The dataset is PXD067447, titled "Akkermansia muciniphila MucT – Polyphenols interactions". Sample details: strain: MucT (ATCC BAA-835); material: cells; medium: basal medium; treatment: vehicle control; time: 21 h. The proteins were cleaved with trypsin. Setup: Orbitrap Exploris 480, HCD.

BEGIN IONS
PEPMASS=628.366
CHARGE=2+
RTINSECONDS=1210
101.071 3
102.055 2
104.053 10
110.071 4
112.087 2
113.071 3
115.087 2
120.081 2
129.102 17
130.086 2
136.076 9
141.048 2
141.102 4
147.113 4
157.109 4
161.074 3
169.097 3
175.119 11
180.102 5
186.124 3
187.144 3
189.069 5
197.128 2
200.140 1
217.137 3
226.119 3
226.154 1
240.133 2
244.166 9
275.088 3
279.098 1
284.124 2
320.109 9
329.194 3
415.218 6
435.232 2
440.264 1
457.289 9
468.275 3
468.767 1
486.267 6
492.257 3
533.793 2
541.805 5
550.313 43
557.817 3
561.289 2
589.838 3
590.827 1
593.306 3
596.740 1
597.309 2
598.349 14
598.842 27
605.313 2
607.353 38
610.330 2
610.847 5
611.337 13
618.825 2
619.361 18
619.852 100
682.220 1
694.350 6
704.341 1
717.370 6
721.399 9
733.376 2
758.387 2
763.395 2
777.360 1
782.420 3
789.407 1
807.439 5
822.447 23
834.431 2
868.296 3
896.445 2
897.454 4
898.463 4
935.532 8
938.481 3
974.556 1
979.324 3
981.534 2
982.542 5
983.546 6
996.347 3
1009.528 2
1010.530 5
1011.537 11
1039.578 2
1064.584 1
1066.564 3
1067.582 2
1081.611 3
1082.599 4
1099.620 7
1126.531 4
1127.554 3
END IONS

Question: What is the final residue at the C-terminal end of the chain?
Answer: R = arginine.

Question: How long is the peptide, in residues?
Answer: It has 9 residues.

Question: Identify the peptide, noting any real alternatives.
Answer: RPLRQWMLR, strong, 85%

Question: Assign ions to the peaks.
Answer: 175.119 is y_1 | 733.376 is y_5 | 1099.620 is y_8 | 550.313 is y_8²⁺ | 1081.611 is b_8 | 157.109 is y_1-H2O | 1082.599 is y_8-NH3 | 541.805 is y_8-NH3²⁺ | 1064.584 is b_8-NH3 | 619.361 is parent-H2O²⁺ | 619.852 is parent-NH3²⁺ | 101.071 is imm. Q | 104.053 is imm. M | 112.087 is imm. R-NH3
Likely also present: GMMLTTYPGRK [z=2] - 147.113 is y_1 | 189.069 is b_2 | 320.109 is b_3 | 457.289 is y_4 | 721.399 is y_6 | 822.447 is y_7 | 935.532 is y_8 | 1066.564 is y_9